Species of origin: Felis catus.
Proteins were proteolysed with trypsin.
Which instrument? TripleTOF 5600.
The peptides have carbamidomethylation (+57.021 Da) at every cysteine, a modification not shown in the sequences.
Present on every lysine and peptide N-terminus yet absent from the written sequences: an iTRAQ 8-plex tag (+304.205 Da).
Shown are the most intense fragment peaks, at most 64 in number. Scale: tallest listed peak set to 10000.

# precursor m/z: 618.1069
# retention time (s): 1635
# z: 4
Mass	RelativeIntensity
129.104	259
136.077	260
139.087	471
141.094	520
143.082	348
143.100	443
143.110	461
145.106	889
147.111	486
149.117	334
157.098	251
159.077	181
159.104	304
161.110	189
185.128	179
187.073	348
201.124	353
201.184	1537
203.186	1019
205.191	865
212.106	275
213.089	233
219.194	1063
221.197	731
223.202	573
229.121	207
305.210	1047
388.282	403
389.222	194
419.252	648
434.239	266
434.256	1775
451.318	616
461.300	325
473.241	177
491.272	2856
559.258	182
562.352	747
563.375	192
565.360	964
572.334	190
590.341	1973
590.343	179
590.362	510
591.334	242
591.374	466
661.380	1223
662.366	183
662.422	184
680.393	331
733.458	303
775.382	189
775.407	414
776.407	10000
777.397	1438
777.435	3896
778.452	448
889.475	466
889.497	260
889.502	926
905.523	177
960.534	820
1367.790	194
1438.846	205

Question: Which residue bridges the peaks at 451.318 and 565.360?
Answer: A difference of 114.042 is observed; it matches asparagine (N), residue mass 114.043.

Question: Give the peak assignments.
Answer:
mz,ion
451.318,y1
565.360,y2
680.393,y3
777.435,y4
389.222,y4++
1367.790,y7
1438.846,y8
434.256,b1
491.272,b2
590.343,b3
661.380,b4
776.407,b5
889.497,b6
960.534,b7
662.366,y3-H2O
572.334,b3-H2O
562.352,a3
129.104,internal-GV-CO
143.082,internal-AA
157.098,internal-GV
159.077,internal-AS
185.128,internal-IA
187.073,internal-AD
591.374,internal-SAK
305.210,whole tag

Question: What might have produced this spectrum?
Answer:
#1 EGVADIAAASAKPDNK | 99%

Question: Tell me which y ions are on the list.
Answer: y1, y2, y3, y4, y7 and y8.

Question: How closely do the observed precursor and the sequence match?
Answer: The theoretical value, m/z 618.1073, yields a relative error of -0.7 ppm.

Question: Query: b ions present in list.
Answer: b1, b2, b3, b4, b5, b6 and b7.

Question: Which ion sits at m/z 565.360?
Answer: What appears at m/z 565.360 is y2, namely the last 2 residues (NK), charge 1+.